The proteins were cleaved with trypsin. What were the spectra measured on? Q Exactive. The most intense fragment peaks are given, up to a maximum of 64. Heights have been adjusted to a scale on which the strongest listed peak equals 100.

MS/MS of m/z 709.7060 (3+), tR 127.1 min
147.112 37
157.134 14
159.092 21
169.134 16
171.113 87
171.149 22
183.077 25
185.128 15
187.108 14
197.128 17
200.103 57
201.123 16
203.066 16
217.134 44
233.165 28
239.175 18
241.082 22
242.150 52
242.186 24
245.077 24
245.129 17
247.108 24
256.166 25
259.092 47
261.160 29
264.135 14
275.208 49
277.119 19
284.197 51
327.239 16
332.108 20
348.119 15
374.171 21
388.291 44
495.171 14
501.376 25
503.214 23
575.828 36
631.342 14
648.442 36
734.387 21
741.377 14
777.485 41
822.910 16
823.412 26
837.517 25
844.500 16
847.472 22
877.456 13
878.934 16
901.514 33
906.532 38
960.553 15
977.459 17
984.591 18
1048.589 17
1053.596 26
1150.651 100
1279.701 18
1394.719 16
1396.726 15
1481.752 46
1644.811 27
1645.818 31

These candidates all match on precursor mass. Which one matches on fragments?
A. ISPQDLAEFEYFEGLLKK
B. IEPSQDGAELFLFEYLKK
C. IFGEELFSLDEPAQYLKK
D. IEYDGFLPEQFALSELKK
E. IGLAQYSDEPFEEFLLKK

The answer is IGLAQYSDEPFEEFLLKK, option E.

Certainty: 99%
Interpreted peaks:
y9	1150.651
b2	171.113
internal AQ	200.103
internal GLA	242.150
b3	284.197
y2	275.208
internal EE	259.092
y12	1481.752
internal PF-CO	217.134
y3	388.291
y6	777.485
y7	906.532
y1	147.112
y5	648.442
y9++	575.828
y13 13C	1645.818
internal FL	261.160
internal FL-CO	233.165
y13	1644.811
y13++ 13C	823.412
y8	1053.596
y4	501.376
internal LK	242.186
internal DE	245.077
internal EPFE	503.214
internal EE-H2O	241.082
internal EPF	374.171
internal SDE	332.108
internal FE	277.119
y10	1279.701
internal PF	245.129
b9	977.459
internal SD	203.066
y13++	822.910
y11	1394.719
internal LA	185.128
y12++	741.377
internal YSDE	495.171
internal LA-CO	157.134
y10-H2O++	631.342